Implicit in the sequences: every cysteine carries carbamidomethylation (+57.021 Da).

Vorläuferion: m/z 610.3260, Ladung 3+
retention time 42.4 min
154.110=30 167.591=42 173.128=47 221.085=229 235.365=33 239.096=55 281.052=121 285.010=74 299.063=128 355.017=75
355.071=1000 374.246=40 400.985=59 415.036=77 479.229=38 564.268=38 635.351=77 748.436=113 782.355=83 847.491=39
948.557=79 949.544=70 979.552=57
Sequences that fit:
1. NDKYNFVTVLFNNLK	highly likely
PTMs: none | Chemical formula: C85H129N21O24 | Order not shown by the fragments: N1-F6, F11-N12, N13-K15
Peak labels:
374.25: y3+
635.35: y5+
748.44: y6+
847.49: y7+
948.56: y8+
782.36: b6+

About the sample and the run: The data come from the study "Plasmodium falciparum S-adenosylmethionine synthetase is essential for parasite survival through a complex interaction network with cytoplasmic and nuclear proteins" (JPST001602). Sample conditions: organism: Plasmodium falciparum; strain: NF54; extract: streptavidin pull-down of biotinylated proteins; method: nanoLC-MS/MS Orbitrap Exploris 480 DDA positive mode. Cleaved with trypsin. The method of fragmentation was HCD.